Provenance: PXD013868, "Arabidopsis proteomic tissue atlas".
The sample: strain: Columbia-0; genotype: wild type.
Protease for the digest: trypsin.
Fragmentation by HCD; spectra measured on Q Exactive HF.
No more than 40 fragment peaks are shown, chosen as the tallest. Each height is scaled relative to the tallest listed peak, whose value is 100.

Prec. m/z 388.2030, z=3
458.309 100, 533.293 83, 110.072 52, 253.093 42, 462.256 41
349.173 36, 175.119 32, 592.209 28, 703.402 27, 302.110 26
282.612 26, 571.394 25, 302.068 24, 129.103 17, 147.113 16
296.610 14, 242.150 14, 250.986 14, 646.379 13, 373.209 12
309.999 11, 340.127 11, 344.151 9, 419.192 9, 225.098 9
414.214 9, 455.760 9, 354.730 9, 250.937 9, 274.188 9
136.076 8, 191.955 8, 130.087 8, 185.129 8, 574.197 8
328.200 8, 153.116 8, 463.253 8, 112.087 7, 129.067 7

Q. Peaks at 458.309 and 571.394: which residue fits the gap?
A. The interval measures 113.085 and matches leucine or isoleucine (L/I), residue mass 113.084.

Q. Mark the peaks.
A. 175.119 (y1); 274.188 (y2); 458.309 (y4); 571.394 (y5); 354.730 (y6++); 455.760 (y8++); 253.093 (b2); 340.127 (b3); 592.209 (b5); 296.610 (b5++); 574.197 (b5-H2O); 225.098 (a2); 185.129 (int(LA)); 110.072 (immonium H); 112.087 (immonium R-NH3)

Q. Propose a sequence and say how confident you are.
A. DHSDHLALVR (prob. 99%)

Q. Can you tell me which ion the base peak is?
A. At m/z 458.309: y4, corresponding to the last 4 residues (ALVR), charge 1+.